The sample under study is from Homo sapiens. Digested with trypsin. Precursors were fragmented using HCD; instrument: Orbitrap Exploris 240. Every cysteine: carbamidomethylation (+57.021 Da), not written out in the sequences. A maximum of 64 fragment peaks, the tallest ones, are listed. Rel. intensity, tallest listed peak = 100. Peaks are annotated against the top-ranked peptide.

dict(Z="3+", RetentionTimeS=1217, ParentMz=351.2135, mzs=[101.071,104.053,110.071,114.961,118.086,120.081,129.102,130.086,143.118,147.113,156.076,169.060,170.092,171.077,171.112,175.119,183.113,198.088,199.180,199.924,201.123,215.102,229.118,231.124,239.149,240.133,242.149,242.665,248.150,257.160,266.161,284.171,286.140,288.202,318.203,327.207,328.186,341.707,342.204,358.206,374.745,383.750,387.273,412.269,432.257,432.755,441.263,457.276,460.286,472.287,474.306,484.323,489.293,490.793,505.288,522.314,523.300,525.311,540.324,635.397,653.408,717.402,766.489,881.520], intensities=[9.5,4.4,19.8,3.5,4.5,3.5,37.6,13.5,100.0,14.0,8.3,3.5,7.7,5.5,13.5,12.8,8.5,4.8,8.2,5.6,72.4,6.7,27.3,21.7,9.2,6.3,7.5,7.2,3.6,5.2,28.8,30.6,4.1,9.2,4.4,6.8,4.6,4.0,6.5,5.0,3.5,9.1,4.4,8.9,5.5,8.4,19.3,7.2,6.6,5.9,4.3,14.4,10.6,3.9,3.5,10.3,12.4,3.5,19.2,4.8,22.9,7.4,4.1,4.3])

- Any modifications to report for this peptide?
  No, none to report.

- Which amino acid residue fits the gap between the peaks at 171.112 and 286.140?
  The peaks are 115.028 apart, matching aspartate (D) with residue mass 115.027.

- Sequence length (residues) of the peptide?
  9 residues.

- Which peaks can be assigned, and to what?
  101.071 is imm(Q); 110.071 is imm(H); 129.102 is y1-H2O; 130.086 is y1-NH3; 143.118 is a2; 147.113 is y1; 171.112 is b2; 201.123 is internal-DL-CO; 215.102 is internal-VD; 229.118 is internal-DL; 242.149 is internal-IQ; 257.160 is internal-QK; 266.161 is y2-H2O; 284.171 is y2; 286.140 is b3; 327.207 is y5(2+); 328.186 is internal-VDL; 342.204 is internal-DLI; 383.750 is y6(2+); 412.269 is y3; 432.257 is y7-H2O(2+); 441.263 is y7(2+); 490.793 is y8(2+); 522.314 is y4-H2O; 523.300 is y4-NH3; 540.324 is y4; 653.408 is y5; 766.489 is y6; 881.520 is y7

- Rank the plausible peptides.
  AVDLIQKHK
How sure: confident